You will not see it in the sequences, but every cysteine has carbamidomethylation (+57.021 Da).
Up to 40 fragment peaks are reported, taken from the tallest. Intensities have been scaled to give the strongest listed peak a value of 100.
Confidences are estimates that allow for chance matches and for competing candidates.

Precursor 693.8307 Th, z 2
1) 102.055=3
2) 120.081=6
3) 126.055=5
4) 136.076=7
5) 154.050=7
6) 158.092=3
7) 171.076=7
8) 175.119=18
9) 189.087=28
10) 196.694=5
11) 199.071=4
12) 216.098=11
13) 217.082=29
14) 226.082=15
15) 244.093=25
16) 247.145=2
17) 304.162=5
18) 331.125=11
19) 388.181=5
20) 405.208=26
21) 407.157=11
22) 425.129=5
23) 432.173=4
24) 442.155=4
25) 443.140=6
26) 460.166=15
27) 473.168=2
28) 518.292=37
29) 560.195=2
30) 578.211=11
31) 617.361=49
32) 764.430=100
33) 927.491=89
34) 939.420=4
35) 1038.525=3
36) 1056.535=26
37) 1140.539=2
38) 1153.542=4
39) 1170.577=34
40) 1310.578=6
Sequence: SENEYFVITER 0.99
Precursor error: +0.4 ppm
Share of listed intensity explained: 91%
Backbone bonds with an ion: 9 of 10
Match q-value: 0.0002
Taxon: Sordaria macrospora
Measured neutral mass: 1385.647 Da
Specificity: one end was not made by the enzyme
Residues whose order the peaks leave open: S1-E2
Matched peaks: 102.055 (imm(E)); 120.081 (imm(F)); 136.076 (imm(Y)); 158.092 (y1-NH3); 175.119 (y1); 189.087 (a2); 199.071 (b2-H2O); 216.098 (internal EN-CO); 217.082 (b2); 226.082 (internal EN-H2O); 244.093 (internal EN); 247.145 (internal FV); 304.162 (y2); 331.125 (b3); 388.181 (y3-NH3); 405.208 (y3); 407.157 (internal NEY); 432.173 (a4); 442.155 (b4-H2O); 443.140 (b4-NH3); 460.166 (b4); 518.292 (y4); 617.361 (y5); 764.430 (y6); 927.491 (y7); 1038.525 (y8-H2O); 1056.535 (y8); 1153.542 (y9-NH3); 1170.577 (y9)

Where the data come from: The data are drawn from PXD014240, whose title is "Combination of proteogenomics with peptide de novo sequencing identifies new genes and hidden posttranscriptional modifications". The sample comes from Sordaria macrospora. Proteins were digested with trypsin.